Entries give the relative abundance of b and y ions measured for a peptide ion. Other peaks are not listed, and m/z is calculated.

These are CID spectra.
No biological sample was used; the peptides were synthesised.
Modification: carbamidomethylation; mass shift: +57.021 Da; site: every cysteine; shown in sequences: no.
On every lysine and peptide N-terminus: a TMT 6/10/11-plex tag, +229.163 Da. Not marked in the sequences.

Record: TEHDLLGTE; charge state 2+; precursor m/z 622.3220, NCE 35
mass=249.1081, height=7 y2+
mass=306.1296, height=5 y3+
mass=331.2179, height=2 b1+
mass=356.6768, height=48 b4++
mass=413.2188, height=100 b5++
mass=419.2137, height=9 y4+
mass=457.2167, height=1 y8++
mass=460.2605, height=6 b2+
mass=469.7609, height=59 b6++
mass=498.2716, height=43 b7++
mass=532.2977, height=7 y5+
mass=548.7955, height=44 b8++
mass=597.3194, height=13 b3+
mass=712.3463, height=19 b4+
mass=784.3835, height=2 y7+
mass=825.4304, height=40 b5+
mass=938.5145, height=37 b6+
mass=995.5359, height=9 b7+

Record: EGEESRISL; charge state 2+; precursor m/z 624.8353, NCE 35
mass=219.1339, height=5 y2+
mass=332.2180, height=2 y3+
mass=359.2128, height=18 b1+
mass=416.2343, height=5 b2+
mass=417.2218, height=2 y7++
mass=445.7325, height=9 y8++
mass=459.2299, height=74 b6++
mass=488.3191, height=3 y4+
mass=515.7720, height=12 b7++
mass=545.2769, height=56 b3+
mass=559.2880, height=32 b8++
mass=575.3511, height=97 y5+
mass=674.3195, height=100 b4+
mass=704.3937, height=21 y6+
mass=761.3515, height=9 b5+
mass=833.4363, height=3 y7+
mass=890.4578, height=29 y8+
mass=917.4526, height=1 b6+

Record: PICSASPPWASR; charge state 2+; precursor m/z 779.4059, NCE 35
mass=262.1510, height=2 y2+
mass=327.2230, height=1 b1+
mass=333.1881, height=4 y3+
mass=440.3070, height=22 b2+
mass=519.2674, height=4 y4+
mass=559.7560, height=5 y10++
mass=600.3377, height=23 b3+
mass=616.3202, height=7 y5+
mass=687.3697, height=27 b4+
mass=713.3729, height=62 y6+
mass=758.4068, height=45 b5+
mass=800.4050, height=24 y7+
mass=845.4388, height=100 b6+
mass=871.4421, height=26 y8+
mass=942.4916, height=3 b7+
mass=958.4741, height=34 y9+
mass=1118.5048, height=44 y10+
mass=1225.6237, height=8 b9+
mass=1231.5889, height=10 y11+
mass=1296.6608, height=7 b10+
mass=1383.6929, height=13 b11+

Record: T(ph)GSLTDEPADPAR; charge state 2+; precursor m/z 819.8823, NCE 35
mass=313.6665, height=13 y6++
mass=343.2088, height=100 y3+
mass=411.1842, height=12 b1+
mass=458.2358, height=2 y4+
mass=468.2057, height=1 b2+
mass=486.2251, height=2 y9++
mass=555.2377, height=2 b3+
mass=626.3256, height=42 y6+
mass=668.3218, height=4 b4+
mass=755.3682, height=79 y7+
mass=769.3694, height=4 b5+
mass=870.3952, height=5 y8+
mass=884.3964, height=61 b6+
mass=971.4429, height=7 y9+
mass=1013.4390, height=26 b7+
mass=1084.5270, height=6 y10+
mass=1171.5590, height=2 y11+
mass=1181.5288, height=6 b9+
mass=1228.5804, height=26 y12+
mass=1296.5558, height=75 b10+
mass=1464.6456, height=2 b12+

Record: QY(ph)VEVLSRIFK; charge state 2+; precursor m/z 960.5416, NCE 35
mass=358.2288, height=12 b1+
mass=376.2757, height=69 y1+
mass=523.3442, height=31 y2+
mass=546.3605, height=3 y7++
mass=601.2584, height=16 b2+
mass=610.8818, height=6 y8++
mass=636.4282, height=21 y3+
mass=642.8312, height=10 b8++
mass=660.4161, height=5 y9++
mass=699.3732, height=26 b9++
mass=700.3268, height=26 b3+
mass=772.9074, height=16 b10++
mass=781.9309, height=14 y10++
mass=792.5293, height=17 y4+
mass=829.3694, height=59 b4+
mass=879.5613, height=58 y5+
mass=928.4379, height=100 b5+
mass=992.6454, height=54 y6+
mass=1041.5220, height=31 b6+
mass=1091.7139, height=41 y7+
mass=1128.5540, height=7 b7+
mass=1220.7565, height=19 y8+
mass=1284.6550, height=16 b8+
mass=1319.8248, height=18 y9+
mass=1397.7391, height=19 b9+
mass=1544.8075, height=30 b10+
mass=1562.8545, height=14 y10+

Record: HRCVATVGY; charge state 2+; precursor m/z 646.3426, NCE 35
mass=239.1026, height=6 y2+
mass=338.1711, height=4 y3+
mass=367.2291, height=7 b1+
mass=391.7183, height=13 b4++
mass=427.2368, height=30 b5++
mass=439.2187, height=2 y4+
mass=477.7607, height=98 b6++
mass=510.2558, height=5 y5+
mass=523.3303, height=9 b2+
mass=527.2949, height=100 b7++
mass=555.8056, height=90 b8++
mass=609.3243, height=2 y6+
mass=683.3609, height=1 b3+
mass=782.4293, height=7 b4+
mass=853.4664, height=14 b5+
mass=925.4560, height=12 y8+
mass=954.5141, height=8 b6+
mass=1053.5825, height=6 b7+
mass=1110.6040, height=4 b8+

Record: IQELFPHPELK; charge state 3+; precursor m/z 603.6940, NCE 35
mass=343.2543, height=3 b1+
mass=358.2312, height=14 y4++
mass=376.2757, height=7 y1+
mass=426.7607, height=3 y5++
mass=471.3128, height=4 b2+
mass=475.2870, height=12 y6++
mass=489.3598, height=17 y2+
mass=547.8134, height=31 b7++
mass=548.8213, height=6 y7++
mass=618.4024, height=7 y3+
mass=660.8611, height=6 b9++
mass=713.4395, height=20 b4+
mass=715.4551, height=100 y4+
mass=717.4031, height=9 b10++
mass=733.9139, height=2 y10++
mass=852.5141, height=3 y5+
mass=860.5079, height=54 b5+
mass=949.5668, height=4 y6+
mass=957.5607, height=2 b6+
mass=1094.6196, height=8 b7+
mass=1096.6353, height=2 y7+

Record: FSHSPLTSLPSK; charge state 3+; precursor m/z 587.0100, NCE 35
mass=280.6839, height=5 y3++
mass=337.2259, height=2 y4++
mass=344.6844, height=1 b4++
mass=376.2757, height=4 y1+
mass=377.2386, height=1 b1+
mass=431.2658, height=1 y6++
mass=449.7528, height=12 b6++
mass=463.3078, height=3 y2+
mass=464.2707, height=1 b2+
mass=500.2767, height=12 b7++
mass=536.3342, height=4 y8++
mass=543.7927, height=17 b8++
mass=560.3605, height=100 y3+
mass=579.8502, height=2 y9++
mass=600.3347, height=19 b9++
mass=601.3296, height=5 b3+
mass=648.8611, height=2 b10++
mass=673.4446, height=3 y4+
mass=688.3616, height=11 b4+
mass=691.8957, height=2 y11++
mass=692.3771, height=3 b11++
mass=760.4766, height=3 y5+
mass=861.5243, height=2 y6+
mass=1199.6622, height=2 b9+

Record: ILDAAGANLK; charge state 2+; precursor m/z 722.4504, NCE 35
mass=343.2543, height=21 b1+
mass=376.2757, height=15 y1+
mass=456.3383, height=14 b2+
mass=489.3598, height=9 y2+
mass=571.3653, height=100 b3+
mass=603.4027, height=13 y3+
mass=642.4024, height=20 b4+
mass=674.4398, height=7 y4+
mass=713.4395, height=43 b5+
mass=731.4613, height=23 y5+
mass=770.4610, height=9 b6+
mass=802.4984, height=21 y6+
mass=841.4981, height=10 b7+
mass=873.5355, height=88 y7+
mass=955.5410, height=10 b8+
mass=988.5625, height=25 y8+
mass=1068.6251, height=10 b9+
mass=1101.6465, height=35 y9+

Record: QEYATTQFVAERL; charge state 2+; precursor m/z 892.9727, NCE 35
mass=288.2030, height=7 y2+
mass=358.2288, height=24 b1+
mass=417.2456, height=2 y3+
mass=487.2714, height=41 b2+
mass=488.2827, height=29 y4+
mass=587.3511, height=7 y5+
mass=649.8406, height=4 y11++
mass=650.3347, height=28 b3+
mass=714.3619, height=42 y12++
mass=721.3718, height=23 b4+
mass=734.4196, height=9 y6+
mass=822.4195, height=14 b5+
mass=827.4254, height=100 b12++
mass=862.4781, height=24 y7+
mass=923.4672, height=7 b6+
mass=963.5258, height=8 y8+
mass=1051.5258, height=14 b7+
mass=1064.5735, height=13 y9+
mass=1135.6106, height=13 y10+
mass=1198.5941, height=9 b8+
mass=1297.6626, height=10 b9+
mass=1298.6740, height=39 y11+
mass=1368.6997, height=3 b10+
mass=1427.7166, height=7 y12+
mass=1497.7423, height=3 b11+

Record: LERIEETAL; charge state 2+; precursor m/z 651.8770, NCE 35
mass=203.1390, height=3 y2+
mass=304.1867, height=1 y3+
mass=343.2543, height=11 b1+
mass=371.2447, height=3 b4++
mass=435.7660, height=56 b5++
mass=472.2969, height=19 b2+
mass=480.7535, height=5 y8++
mass=500.2873, height=74 b6++
mass=550.8111, height=74 b7++
mass=586.3297, height=100 b8++
mass=628.3979, height=12 b3+
mass=741.4821, height=2 b4+
mass=831.4570, height=16 y7+
mass=870.5247, height=7 b5+
mass=960.4996, height=13 y8+
mass=999.5672, height=10 b6+
mass=1100.6149, height=8 b7+
mass=1171.6520, height=6 b8+

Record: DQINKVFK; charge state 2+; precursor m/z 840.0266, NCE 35
mass=345.1971, height=19 b1+
mass=376.2757, height=27 y1+
mass=473.2557, height=22 b2+
mass=490.3389, height=6 y4++
mass=523.3442, height=16 y2+
mass=529.3240, height=7 b5++
mass=547.3604, height=4 y5++
mass=578.8582, height=10 b6++
mass=586.3398, height=17 b3+
mass=603.9023, height=2 y6++
mass=622.4125, height=13 y3+
mass=652.3923, height=9 b7++
mass=667.9316, height=100 y7++
mass=700.3827, height=12 b4+
mass=979.6705, height=7 y4+
mass=1057.6406, height=14 b5+
mass=1093.7134, height=15 y5+
mass=1156.7090, height=18 b6+
mass=1206.7975, height=5 y6+
mass=1303.7775, height=17 b7+
mass=1334.8561, height=13 y7+

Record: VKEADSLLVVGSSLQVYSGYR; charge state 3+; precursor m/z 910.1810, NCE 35
mass=329.2386, height=6 b1+
mass=343.7519, height=6 b2++
mass=395.2037, height=6 y3+
mass=408.2732, height=3 b3++
mass=443.7917, height=4 b4++
mass=482.2358, height=10 y4+
mass=501.3052, height=23 b5++
mass=544.8212, height=9 b6++
mass=580.2908, height=2 y10++
mass=601.3633, height=27 b7++
mass=645.2991, height=20 y5+
mass=658.3357, height=84 y12++
mass=686.4965, height=2 b2+
mass=707.4395, height=100 b9++
mass=707.8699, height=49 y13++
mass=744.3675, height=16 y6+
mass=756.9737, height=79 b10++
mass=785.4844, height=25 b11++
mass=815.5391, height=6 b3+
mass=820.9540, height=7 y15++
mass=829.0005, height=20 b12++
mass=864.4700, height=11 y16++
mass=872.4261, height=43 y7+
mass=929.0585, height=3 b14++
mass=957.5020, height=5 y18++
mass=985.5101, height=21 y8+
mass=993.0878, height=24 b15++
mass=1001.6031, height=5 b5+
mass=1022.0233, height=2 y19++
mass=1042.6219, height=37 b16++
mass=1072.5422, height=13 y9+
mass=1088.6353, height=3 b6+
mass=1124.1537, height=15 b17++
mass=1159.5742, height=19 y10+
mass=1167.6697, height=25 b18++
mass=1196.1804, height=3 b19++
mass=1200.6522, height=4 y20++
mass=1201.7192, height=7 b7+
mass=1216.5957, height=48 y11+
mass=1277.7120, height=30 b20++
mass=1314.8033, height=5 b8+
mass=1315.6641, height=29 y12+
mass=1413.8717, height=5 b9+
mass=1414.7325, height=17 y13+
mass=1527.8165, height=3 y14+
mass=1727.9326, height=4 y16+